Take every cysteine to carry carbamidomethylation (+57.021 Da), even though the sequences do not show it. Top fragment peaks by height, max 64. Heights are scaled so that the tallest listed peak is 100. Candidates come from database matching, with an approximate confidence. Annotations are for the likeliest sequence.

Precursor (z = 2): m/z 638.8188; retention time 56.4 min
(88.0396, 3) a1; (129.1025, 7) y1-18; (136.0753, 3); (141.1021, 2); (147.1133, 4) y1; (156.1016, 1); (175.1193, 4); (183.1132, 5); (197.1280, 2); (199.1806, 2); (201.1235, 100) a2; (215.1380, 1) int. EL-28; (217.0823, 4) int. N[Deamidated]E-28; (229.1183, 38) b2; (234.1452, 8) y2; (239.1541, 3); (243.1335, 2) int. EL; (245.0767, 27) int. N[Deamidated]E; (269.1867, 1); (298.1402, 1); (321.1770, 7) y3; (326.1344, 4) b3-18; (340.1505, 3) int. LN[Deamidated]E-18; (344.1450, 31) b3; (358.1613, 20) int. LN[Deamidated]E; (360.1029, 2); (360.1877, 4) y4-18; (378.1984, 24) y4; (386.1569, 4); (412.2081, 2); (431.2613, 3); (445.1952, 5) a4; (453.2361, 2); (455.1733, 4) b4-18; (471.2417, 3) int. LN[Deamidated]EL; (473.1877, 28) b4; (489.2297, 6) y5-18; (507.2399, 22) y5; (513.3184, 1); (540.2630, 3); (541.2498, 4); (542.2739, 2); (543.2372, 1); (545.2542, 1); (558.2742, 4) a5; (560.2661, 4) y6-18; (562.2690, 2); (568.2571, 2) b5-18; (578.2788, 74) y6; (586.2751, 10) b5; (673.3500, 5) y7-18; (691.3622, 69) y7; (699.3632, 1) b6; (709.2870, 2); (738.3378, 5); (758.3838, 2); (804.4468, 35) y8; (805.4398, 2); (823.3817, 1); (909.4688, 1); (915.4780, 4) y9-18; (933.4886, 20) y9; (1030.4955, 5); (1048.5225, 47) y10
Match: DLN[Deamidated]ELIAEGSSK
Probability correct: 0.99
Mods: deamidation on N3
Monoisotopic mass: 1275.6194 Da
Intensity explained: 90%
Protein's organism: Sordaria macrospora
Observed mass: 1275.623 Da

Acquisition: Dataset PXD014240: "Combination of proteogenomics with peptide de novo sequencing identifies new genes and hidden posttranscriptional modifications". The analysed material came from Sordaria macrospora. Conditions of this sample: strain: R19027 (wild type); genotype: wild type; genome: PRJNA391581; material: mycelium; time: 7 days; medium: BMM liquid medium; method: trypsin digestion, pH 8. Digestion: trypsin.